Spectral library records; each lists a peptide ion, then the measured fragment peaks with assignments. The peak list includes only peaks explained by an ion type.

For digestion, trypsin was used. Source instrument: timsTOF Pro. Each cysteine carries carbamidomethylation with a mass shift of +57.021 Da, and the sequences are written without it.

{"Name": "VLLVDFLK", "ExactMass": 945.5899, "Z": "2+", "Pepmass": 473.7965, "msms": [[260.191, 10, "y2"], [326.240, 3, "b3"], [328.183, 49, "internal-LVD"], [362.166, 26, "internal-VDF"], [376.184, 19, "internal-DFL"], [407.261, 51, "y3"], [441.263, 10, "internal-LLVD"], [522.287, 55, "y4"], [603.350, 5, "y5-H2O"], [621.353, 67, "y5"], [734.438, 100, "y6"], [847.522, 17, "y7"]]}
Assignment confidence: high

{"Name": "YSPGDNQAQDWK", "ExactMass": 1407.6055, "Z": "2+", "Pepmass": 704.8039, "msms": [[316.166, 3, "y2-NH3"], [333.188, 19, "y2"], [448.216, 9, "y3"], [559.246, 7, "y4-NH3"], [571.246, 5, "y10-NH3++"], [579.757, 86, "y10++"], [580.257, 100, "y10++ 13C"], [614.266, 4, "y11-H2O++"], [647.309, 7, "y5"], [695.801, 4, "precursor-H2O++"], [696.293, 4, "precursor-NH3++"], [696.790, 4, "precursor-NH3++ 13C"], [889.407, 7, "y7"], [1158.500, 20, "y10"], [1245.540, 4, "y11"]]}
Assignment confidence: high